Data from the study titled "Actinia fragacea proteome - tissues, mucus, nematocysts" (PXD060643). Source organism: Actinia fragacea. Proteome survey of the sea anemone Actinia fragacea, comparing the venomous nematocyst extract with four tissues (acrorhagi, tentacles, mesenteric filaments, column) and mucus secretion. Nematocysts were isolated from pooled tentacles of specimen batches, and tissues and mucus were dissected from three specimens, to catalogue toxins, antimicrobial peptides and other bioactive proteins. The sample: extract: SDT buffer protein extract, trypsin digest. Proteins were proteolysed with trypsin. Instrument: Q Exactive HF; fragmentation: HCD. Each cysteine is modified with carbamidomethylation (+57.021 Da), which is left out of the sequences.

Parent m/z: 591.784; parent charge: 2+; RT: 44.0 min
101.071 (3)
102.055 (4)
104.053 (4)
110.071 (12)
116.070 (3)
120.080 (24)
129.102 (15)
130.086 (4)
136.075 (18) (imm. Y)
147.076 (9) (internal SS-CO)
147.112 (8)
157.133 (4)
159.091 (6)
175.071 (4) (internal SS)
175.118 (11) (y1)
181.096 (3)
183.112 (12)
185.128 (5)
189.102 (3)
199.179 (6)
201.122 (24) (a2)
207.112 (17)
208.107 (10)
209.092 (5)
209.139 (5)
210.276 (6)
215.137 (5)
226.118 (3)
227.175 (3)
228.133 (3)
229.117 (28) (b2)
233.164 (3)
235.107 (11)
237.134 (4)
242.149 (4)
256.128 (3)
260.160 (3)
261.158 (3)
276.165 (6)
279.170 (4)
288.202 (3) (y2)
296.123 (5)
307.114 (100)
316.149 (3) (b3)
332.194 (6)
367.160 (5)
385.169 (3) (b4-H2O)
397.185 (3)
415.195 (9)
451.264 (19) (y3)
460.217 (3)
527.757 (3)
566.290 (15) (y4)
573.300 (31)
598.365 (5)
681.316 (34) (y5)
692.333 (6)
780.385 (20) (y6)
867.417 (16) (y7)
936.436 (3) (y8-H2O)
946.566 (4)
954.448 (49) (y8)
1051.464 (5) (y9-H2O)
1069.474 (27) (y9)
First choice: LDSSVDDYLR (firm, 99%)
Molecular formula: C50H79N13O20 | Cleavages seen: 9 of 9 | Source protein: Metalloendopeptidase (LOC116290089, A0A6P8HBG8) | Residues the ladder does not order: none